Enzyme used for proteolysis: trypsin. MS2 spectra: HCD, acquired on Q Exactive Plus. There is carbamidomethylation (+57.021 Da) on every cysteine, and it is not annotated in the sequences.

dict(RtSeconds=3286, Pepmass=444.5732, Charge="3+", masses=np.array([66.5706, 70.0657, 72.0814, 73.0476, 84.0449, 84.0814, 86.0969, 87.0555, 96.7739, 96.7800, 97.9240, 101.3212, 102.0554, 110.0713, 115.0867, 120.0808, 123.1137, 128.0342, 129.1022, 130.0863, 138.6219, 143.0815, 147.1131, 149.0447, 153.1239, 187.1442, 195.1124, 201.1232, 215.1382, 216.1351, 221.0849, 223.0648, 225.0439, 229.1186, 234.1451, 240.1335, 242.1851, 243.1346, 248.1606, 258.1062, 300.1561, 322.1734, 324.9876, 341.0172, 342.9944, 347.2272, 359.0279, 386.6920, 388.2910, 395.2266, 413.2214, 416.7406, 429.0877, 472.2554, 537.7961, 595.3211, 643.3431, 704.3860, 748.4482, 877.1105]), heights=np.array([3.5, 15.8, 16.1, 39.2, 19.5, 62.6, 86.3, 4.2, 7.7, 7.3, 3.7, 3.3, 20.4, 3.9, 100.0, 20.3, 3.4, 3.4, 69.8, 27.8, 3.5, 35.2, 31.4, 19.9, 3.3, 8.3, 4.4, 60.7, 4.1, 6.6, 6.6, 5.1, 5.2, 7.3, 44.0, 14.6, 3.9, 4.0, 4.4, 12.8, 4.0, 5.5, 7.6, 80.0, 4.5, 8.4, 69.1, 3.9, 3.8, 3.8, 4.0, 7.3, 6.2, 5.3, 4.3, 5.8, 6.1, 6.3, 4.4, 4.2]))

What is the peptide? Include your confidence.
AADLEKEDLLSK
Chance of being right: 99%

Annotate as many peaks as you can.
{"84.0449": "Imm-E-H2O", "84.0814": "Imm-K-NH3", "86.0969": "Imm-L/I", "102.0554": "Imm-E", "115.0867": "a2", "129.1022": "y1-H2O", "130.0863": "y1-NH3", "143.0815": "b2", "147.1131": "y1", "216.1351": "y2-H2O", "234.1451": "y2", "258.1062": "b3", "300.1561": "internal-ADL", "347.2272": "y3", "416.7406": "y7^2", "472.2554": "y8-H2O^2", "537.7961": "y9^2", "595.3211": "y10^2", "704.3860": "y6"}

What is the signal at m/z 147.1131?
The peak at m/z 147.1131 is the ion y1, which here means the last residue (K), charge 1+.